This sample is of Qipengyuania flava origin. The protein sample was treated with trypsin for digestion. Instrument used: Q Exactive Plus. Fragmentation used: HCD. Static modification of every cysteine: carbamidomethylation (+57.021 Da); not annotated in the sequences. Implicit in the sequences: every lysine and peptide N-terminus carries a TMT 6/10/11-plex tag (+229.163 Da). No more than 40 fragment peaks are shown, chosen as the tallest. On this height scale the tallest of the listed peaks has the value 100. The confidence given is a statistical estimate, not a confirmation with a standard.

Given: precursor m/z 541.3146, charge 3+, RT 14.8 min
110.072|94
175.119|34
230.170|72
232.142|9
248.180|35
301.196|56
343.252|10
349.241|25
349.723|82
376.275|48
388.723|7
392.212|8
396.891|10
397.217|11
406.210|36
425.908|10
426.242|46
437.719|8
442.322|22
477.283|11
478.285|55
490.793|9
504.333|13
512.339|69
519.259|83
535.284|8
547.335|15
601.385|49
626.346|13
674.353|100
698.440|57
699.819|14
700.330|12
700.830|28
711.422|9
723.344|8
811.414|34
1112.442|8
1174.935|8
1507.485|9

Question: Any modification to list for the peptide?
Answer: No, none to report.

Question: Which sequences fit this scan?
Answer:
1) TDLDHLPPQK (almost certain, 99%)

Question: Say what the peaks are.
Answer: 674.353 (b4), 110.072 (imm H), 349.723 (y4²⁺), 230.170 (intact tag), 698.440 (y4), 301.196 (y3²⁺), 601.385 (y3), 376.275 (y1), 406.210 (b5²⁺), 811.414 (b5), 504.333 (y2)

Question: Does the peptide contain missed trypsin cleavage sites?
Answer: None.

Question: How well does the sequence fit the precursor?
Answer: theoretical_mz=541.3153; error=-1.3 ppm.

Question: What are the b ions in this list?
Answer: b4 and b5.

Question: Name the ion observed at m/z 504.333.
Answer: The identity of the m/z 504.333 peak is y2: the last 2 residues (QK), charge 1+.